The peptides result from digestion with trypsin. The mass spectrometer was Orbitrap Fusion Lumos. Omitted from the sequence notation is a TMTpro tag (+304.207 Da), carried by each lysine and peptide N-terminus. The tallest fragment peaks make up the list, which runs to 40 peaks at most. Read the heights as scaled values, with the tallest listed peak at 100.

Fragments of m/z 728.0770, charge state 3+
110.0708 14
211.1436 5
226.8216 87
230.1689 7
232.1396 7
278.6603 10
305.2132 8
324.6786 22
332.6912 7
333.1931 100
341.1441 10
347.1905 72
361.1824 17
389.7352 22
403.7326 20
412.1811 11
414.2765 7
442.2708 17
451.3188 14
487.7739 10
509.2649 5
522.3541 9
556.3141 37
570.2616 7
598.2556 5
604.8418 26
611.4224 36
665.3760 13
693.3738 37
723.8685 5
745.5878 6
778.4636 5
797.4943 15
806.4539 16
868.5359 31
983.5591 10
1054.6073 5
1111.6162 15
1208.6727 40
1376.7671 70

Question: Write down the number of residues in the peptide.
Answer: It has 17 residues.

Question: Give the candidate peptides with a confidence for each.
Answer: HNHLPAPGADAWPILIR (0.99)

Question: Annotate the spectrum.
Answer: y5 (611.4224), y6 (797.4943), y7 (868.5359), y8 (983.5591), y9 (1054.6073), y10 (1111.6162), y11 (1208.6727), y11++ (604.8418), y13 (1376.7671), b1 (442.2708), b2 (556.3141), b2++ (278.6603), b3 (693.3738), b3++ (347.1905), b4 (806.4539), b4++ (403.7326), b6++ (487.7739), a1 (414.2765), a3 (665.3760), a4 (778.4636), int. LP (211.1436), int. PGAD (341.1441), int. PGADA (412.1811), int. PGADAW (598.2556), immonium H (110.0708), whole tag (305.2132)

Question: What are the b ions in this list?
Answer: b1, b2, b3, b4 and b6.

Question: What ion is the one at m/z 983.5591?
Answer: The signal at m/z 983.5591 corresponds to y8, namely the last 8 residues (DAWPILIR), charge 1+.